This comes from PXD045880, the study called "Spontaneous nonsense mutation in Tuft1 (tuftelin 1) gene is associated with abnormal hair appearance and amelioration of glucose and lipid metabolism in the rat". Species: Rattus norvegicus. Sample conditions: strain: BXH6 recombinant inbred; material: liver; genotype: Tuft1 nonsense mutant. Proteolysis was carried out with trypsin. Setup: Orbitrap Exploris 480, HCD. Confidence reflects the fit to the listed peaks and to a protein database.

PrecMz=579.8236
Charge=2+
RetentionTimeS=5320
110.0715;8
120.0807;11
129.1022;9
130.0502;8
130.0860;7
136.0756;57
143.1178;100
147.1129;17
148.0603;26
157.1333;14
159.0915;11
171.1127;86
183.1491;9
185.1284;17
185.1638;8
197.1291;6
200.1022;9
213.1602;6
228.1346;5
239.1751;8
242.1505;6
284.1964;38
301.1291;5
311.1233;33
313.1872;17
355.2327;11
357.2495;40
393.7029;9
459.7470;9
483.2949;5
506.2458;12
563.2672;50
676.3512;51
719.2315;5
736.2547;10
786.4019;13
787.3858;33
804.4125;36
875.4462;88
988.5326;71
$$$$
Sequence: AVLAQLGC(mmts)PIK
Reliability: 0.99
Modifications: methylthio (MMTS) blocking on C8 | Explained intensity: 76% | Backbone bonds with an ion: 8 of 10 | From protein: NLR family member X1 (Nlrx1, Q5FVQ8) | Protein positions: 635-645 | Species: Rattus norvegicus | Precursor neutral mass: 1157.633 Da
Explained peaks:
| m/z | ion |
|---|---|
| 147.1129 | y1 |
| 357.2495 | y3 |
| 506.2458 | y4 |
| 563.2672 | y5 |
| 676.3512 | y6 |
| 804.4125 | y7 |
| 875.4462 | y8 |
| 988.5326 | y9 |
| 171.1127 | b2 |
| 284.1964 | b3 |
| 355.2327 | b4 |
| 483.2949 | b5 |
| 129.1022 | y1-H2O |
| 130.0860 | y1-NH3 |
| 787.3858 | y7-NH3 |
| 143.1178 | a2 |
| 157.1333 | int LA-CO |
| 185.1284 | int LA |
| 185.1638 | int VL-CO |
| 200.1022 | int AQ |
| 213.1602 | int VL |
| 242.1505 | int QL |
| 313.1872 | int LAQ |